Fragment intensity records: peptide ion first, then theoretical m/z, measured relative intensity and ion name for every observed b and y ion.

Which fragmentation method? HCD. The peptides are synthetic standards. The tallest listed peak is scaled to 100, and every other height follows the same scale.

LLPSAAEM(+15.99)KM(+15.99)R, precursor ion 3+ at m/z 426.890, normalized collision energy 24
175.119	6	y1
227.175	16	b2
299.146	2	y4 2+
322.154	1	y2
399.186	1	y6 2+
434.704	6	y7 2+
450.249	1	y3
478.220	16	y8 2+
526.747	100	y9 2+
583.289	2	y10 2+
597.285	1	y4
726.327	2	y5
797.364	2	y6
868.402	2	y7
955.434	2	y8

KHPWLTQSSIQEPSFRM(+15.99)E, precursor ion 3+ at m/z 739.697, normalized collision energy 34
148.060	9	y1
266.161	30	b2
295.096	3	y2
331.692	2	b5 2+
363.214	3	b3
391.679	27	y6 2+
446.245	8	b7 2+
451.197	6	y3
489.761	3	b8 2+
533.277	7	b9 2+
549.293	8	b4
598.265	7	y4
653.849	3	b11 2+
662.377	12	b5
685.297	19	y5
763.425	7	b6
782.350	100	y6
891.484	7	b7
911.393	23	y7
976.465	12	y16 2+
978.516	4	b8
1039.451	21	y8
1065.548	13	b9
1152.535	2	y9
1178.632	5	b10
1435.733	2	b12

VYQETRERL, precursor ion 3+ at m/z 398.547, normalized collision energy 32
132.102	4	y1
263.139	1	b2
287.177	1	y4 2+
288.203	6	y2
337.701	18	y5 2+
402.222	6	y6 2+
417.246	5	y3
466.251	50	y7 2+
547.783	100	y8 2+
803.437	1	y6

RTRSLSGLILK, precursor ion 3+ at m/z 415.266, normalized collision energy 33
147.113	100	y1
187.144	5	y3 2+
260.197	29	y2
379.717	18	b7 2+
436.259	91	b8 2+
492.801	52	b9 2+
543.386	13	y5
549.343	10	b10 2+
630.419	5	y6
871.511	15	b8
984.595	4	b9

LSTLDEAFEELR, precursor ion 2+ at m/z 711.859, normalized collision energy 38
175.119	95	y1
201.123	79	b2
288.203	38	y2
417.246	26	y3
546.288	18	y4
693.357	41	y5
764.394	81	y6
893.436	63	y7
1008.463	100	y8
1121.547	37	y9
1222.595	20	y10
1309.627	19	y11

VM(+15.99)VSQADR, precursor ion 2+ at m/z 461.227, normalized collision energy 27
175.119	2	y1
247.111	56	b2
338.175	1	y6 2+
346.180	8	b3
411.692	17	y7 2+
433.212	1	b4
489.242	9	y4
576.274	56	y5
675.342	100	y6
822.377	10	y7

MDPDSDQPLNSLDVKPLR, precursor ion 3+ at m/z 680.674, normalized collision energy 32
175.119	16	y1
247.075	31	b2
257.179	2	y4 2+
288.203	2	y2
306.713	11	y5 2+
364.227	6	y6 2+
385.256	63	y3
420.769	4	y7 2+
464.285	7	y8 2+
513.351	26	y4
521.306	14	y9 2+
577.848	7	y10 2+
612.419	34	y5
626.375	100	y11 2+
661.213	2	b6
690.404	15	y12 2+
727.446	42	y6
747.917	8	y13 2+
789.272	5	b7
791.433	36	y14 2+
848.947	24	y15 2+
897.473	31	y16 2+
927.562	22	y8
954.987	3	y17 2+
1041.605	27	y9
1154.689	6	y10
1251.742	30	y11

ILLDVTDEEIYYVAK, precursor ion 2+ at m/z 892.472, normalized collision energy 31
147.113	19	y1
218.150	24	y2
227.175	100	b2
317.218	11	y3
455.286	27	b4
480.282	17	y4
643.345	21	y5
756.429	10	y6
885.472	15	y7
1014.514	17	y8
1129.541	29	y9
1230.589	54	y10
1329.657	19	y11
1444.684	38	y12
1557.768	23	y13

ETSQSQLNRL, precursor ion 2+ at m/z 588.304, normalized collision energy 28
132.102	2	y1
231.098	8	b2
288.203	10	y2
318.130	1	b3
402.246	29	y3
429.743	2	y7 2+
446.188	3	b4
473.259	6	y8 2+
515.330	35	y4
522.757	1	b9 2+
523.783	5	y9 2+
533.220	2	b5
643.389	29	y5
661.279	1	b6
730.421	100	y6
774.363	1	b7
858.479	16	y7
945.511	28	y8
1044.507	1	b9
1046.559	1	y9

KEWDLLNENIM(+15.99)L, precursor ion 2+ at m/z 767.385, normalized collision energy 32
132.102	3	y1
258.145	7	b2
279.137	100	y2
392.221	13	y3
444.224	13	b3
506.264	3	y4
514.756	6	b8 2+
559.251	19	b4
571.777	9	b9 2+
628.320	14	b10 2+
672.335	28	b5
749.350	3	y6
785.419	44	b6
899.462	14	b7
1028.505	28	b8
1142.548	64	b9
1255.632	31	b10

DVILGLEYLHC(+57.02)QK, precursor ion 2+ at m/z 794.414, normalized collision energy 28
147.113	4	y1
215.103	46	b2
275.171	2	y2
328.187	66	b3
435.202	16	y3
441.271	9	b4
489.229	1	y7 2+
498.292	17	b5
545.771	4	y8 2+
572.261	29	y4
574.282	20	y9 2+
611.376	7	b6
630.824	48	y10 2+
685.345	15	y5
687.366	39	y11 2+
736.900	4	y12 2+
740.419	6	b7
848.408	25	y6
903.482	6	b8
977.451	34	y7
1016.566	3	b9
1090.535	18	y8
1147.556	100	y9
1153.625	5	b10
1260.641	47	y10
1313.656	2	b11
1373.725	9	y11
1441.714	3	b12